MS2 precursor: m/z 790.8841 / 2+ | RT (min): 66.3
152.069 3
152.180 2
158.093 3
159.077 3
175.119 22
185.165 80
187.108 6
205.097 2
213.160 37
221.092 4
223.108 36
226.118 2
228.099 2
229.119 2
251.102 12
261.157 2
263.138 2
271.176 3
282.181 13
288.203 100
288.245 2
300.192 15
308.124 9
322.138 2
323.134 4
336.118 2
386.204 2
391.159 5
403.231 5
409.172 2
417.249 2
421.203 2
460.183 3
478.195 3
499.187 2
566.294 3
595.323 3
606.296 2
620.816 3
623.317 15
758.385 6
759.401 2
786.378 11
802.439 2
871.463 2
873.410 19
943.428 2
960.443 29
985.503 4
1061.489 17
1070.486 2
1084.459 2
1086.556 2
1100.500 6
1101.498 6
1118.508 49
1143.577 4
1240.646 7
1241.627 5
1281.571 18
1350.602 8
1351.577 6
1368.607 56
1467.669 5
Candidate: IVSYGTSSYGYDIR
Match confidence: near certain
PTMs: none
Calculated monoisotopic mass: 1579.7518 Da
Precursor error: +1.1 ppm
Cleavages seen: 13 of 13
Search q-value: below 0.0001
Protein: dCTP deaminase (dcd, Q1LJP8)
Position in protein: 35-48
Identified fragments: 158.093 (y1-NH3), 159.077 (internal GT), 175.119 (y1), 185.165 (a2), 187.108 (internal VS), 213.160 (b2), 221.092 (internal YG), 223.108 (internal SY-CO), 229.119 (internal DI), 251.102 (internal SY), 271.176 (y2-NH3), 282.181 (b3-H2O), 288.203 (y2), 300.192 (b3), 308.124 (internal SYG), 322.138 (internal YGT), 336.118 (internal GYD), 386.204 (y3-NH3), 403.231 (y3), 409.172 (internal SYGT), 566.294 (y4), 623.317 (y5), 786.378 (y6), 873.410 (y7), 960.443 (y8), 1061.489 (y9), 1100.500 (y10-H2O), 1101.498 (y10-H2O+i), 1118.508 (y10), 1281.571 (y11), 1350.602 (y12-H2O), 1351.577 (y12-NH3), 1368.607 (y12), 1467.669 (y13)

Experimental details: Biological source: Cupriavidus metallidurans CH34. Cupriavidus metallidurans CH34 and its plasmid-free derivative AE104 were challenged with a toxic metal mix or starved of metals with EDTA and compared with untreated controls. Label-free bottom-up proteomics measured the proteome changes after 3 hours (1.5 cell duplications), in soluble and membrane fractions. The sample: medium: Tris-buffered mineral salt medium with sodium gluconate. The digest was prepared with trypsin. Mass spectrometer: Orbitrap Exploris 480. Fragmentation method: HCD.